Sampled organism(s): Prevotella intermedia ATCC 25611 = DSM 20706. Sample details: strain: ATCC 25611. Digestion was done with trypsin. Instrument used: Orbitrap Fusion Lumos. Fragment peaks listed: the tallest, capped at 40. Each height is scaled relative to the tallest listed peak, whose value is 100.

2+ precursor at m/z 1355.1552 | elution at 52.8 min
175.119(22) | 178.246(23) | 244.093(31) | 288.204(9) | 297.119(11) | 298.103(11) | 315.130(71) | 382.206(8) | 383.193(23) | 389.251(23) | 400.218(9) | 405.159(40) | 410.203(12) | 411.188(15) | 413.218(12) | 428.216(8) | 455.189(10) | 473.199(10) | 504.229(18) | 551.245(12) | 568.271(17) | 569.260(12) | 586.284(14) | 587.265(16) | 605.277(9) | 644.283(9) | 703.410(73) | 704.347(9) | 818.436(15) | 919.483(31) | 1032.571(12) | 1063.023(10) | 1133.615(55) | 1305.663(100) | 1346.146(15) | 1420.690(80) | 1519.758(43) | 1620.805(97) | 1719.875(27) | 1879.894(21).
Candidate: QDAIGTPFC(+57.02)VTVDGDTLTDNTVTLR - confident, 99%
Molecular formula: C114H185N31O43S
Theoretical neutral mass: 2708.2963 Da
Precursor error: -0.2 ppm
Matched intensity: 87%
Bond coverage: 18 of 24
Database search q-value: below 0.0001
Species: Prevotella intermedia
Neutral mass: 2708.296 Da
Order not shown by the fragments: Q1-D2, G5-T6, P7-F8, G14-D15, N20-V22
Fragment assignments: [(1305.663, "y12"), (1620.805, "y15"), (1420.690, "y13"), (703.410, "y6"), (315.130, "b3"), (1133.615, "y10"), (1519.758, "y14"), (405.159, "int. PFC(+57.02)"), (244.093, "b2"), (919.483, "y8"), (1719.875, "y16"), (389.251, "y3"), (175.119, "y1"), (1879.894, "y17"), (504.229, "int. PFC(+57.02)V"), (568.271, "b6-H2O"), (411.188, "b4-NH3"), (818.436, "y7"), (1346.146, "p-H2O 2+"), (586.284, "b6"), (569.260, "b6-NH3"), (410.203, "b4-H2O"), (1032.571, "y9"), (297.119, "b3-H2O"), (298.103, "b3-NH3"), (704.347, "int. PFC(+57.02)VTV"), (288.204, "y2"), (400.218, "a4"), (605.277, "int. PFC(+57.02)VT"), (428.216, "b4")]